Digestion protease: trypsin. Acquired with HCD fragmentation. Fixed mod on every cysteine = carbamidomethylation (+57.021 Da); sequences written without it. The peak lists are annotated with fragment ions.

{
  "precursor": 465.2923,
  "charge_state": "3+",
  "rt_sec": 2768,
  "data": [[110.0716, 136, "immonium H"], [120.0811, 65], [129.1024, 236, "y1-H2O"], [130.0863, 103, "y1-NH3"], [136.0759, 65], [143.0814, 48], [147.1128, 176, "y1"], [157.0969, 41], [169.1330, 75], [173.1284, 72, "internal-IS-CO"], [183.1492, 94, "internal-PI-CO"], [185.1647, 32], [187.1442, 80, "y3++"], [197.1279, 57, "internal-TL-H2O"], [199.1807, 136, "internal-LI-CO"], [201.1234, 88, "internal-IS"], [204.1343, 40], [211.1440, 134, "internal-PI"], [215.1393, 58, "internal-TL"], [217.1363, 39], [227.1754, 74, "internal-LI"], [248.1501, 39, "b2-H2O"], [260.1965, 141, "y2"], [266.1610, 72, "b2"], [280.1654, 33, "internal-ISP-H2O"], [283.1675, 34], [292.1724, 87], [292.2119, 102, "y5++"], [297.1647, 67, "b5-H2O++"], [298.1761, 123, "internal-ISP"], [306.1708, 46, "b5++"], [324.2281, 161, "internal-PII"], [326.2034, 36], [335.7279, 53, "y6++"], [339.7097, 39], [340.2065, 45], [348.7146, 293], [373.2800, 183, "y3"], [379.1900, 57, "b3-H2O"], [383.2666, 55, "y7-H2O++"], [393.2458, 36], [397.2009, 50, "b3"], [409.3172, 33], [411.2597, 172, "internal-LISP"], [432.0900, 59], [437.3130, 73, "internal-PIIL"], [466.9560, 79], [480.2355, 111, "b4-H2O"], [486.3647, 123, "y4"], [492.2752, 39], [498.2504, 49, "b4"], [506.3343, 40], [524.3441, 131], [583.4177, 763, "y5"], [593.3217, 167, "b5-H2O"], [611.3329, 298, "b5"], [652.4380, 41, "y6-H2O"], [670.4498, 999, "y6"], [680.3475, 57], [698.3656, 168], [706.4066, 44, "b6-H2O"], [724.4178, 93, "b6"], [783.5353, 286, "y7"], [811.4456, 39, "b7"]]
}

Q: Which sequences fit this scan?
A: HKMTLISPIILK
Conf.: firm, 99%

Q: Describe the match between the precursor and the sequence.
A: By calculation the m/z is 465.2915, which means an error of +1.7 ppm.